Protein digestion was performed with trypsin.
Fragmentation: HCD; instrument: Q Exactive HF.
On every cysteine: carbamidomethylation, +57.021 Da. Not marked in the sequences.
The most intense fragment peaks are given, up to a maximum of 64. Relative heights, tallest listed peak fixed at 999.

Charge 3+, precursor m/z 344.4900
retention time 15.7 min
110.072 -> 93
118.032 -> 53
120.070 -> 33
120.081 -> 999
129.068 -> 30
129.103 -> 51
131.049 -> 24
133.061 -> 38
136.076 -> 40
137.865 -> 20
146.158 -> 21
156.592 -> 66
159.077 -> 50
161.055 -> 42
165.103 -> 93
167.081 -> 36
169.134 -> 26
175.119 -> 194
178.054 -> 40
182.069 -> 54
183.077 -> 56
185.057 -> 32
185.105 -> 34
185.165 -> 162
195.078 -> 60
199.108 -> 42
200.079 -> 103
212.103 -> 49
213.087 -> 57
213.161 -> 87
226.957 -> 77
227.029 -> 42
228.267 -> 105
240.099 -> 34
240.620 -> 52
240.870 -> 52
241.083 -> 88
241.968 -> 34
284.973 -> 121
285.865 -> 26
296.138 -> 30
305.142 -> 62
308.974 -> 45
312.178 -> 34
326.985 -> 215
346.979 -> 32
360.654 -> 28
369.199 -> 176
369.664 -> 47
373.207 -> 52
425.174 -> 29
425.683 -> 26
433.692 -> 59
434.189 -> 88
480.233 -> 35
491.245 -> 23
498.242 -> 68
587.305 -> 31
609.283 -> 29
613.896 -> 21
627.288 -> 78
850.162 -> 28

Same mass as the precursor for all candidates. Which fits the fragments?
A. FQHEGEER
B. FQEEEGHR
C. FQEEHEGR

(B)

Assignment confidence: fairly high
Interpreted peaks: 110.072: immonium H | 120.081: immonium F | 156.592: y2^2+ | 175.119: y1 | 185.105: y3^2+ | 240.620: y4-18^2+ | 305.142: y5-18^2+ | 312.178: y2 | 369.199: y3 | 369.664: y6-18^2+ | 433.692: y7-18^2+ | 480.233: y4-18 | 498.242: y4 | 627.288: y5